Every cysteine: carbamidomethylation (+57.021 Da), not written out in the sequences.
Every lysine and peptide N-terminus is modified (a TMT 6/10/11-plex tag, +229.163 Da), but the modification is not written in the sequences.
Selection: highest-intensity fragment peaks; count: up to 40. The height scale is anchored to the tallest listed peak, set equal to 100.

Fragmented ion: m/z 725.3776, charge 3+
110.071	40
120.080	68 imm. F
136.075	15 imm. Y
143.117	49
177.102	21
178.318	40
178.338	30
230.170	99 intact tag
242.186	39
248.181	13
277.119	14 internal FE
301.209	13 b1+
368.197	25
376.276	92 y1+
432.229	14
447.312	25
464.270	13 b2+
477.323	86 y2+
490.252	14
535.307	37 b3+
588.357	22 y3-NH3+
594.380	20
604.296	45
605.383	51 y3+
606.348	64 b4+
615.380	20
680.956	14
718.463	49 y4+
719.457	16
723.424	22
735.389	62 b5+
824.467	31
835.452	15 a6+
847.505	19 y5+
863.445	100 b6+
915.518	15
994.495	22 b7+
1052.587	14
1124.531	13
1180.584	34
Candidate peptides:
1. AYAAEQMEGFELQTK, probability 0.99
PTMs: only the fixed ones | Elemental formula: C91[13C]8H154N20[15N]2O30S | Theoretical neutral mass: 2173.1131 Da | Error: -1.0 ppm | Share of listed intensity explained: 60% | Observed mass: 2173.111 Da

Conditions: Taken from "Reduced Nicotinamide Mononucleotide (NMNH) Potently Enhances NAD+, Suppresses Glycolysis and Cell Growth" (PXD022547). Species: Homo sapiens. Sample conditions: material: cultured cells. Digestion: trypsin. Spectra from Orbitrap Fusion Lumos, fragmentation method HCD.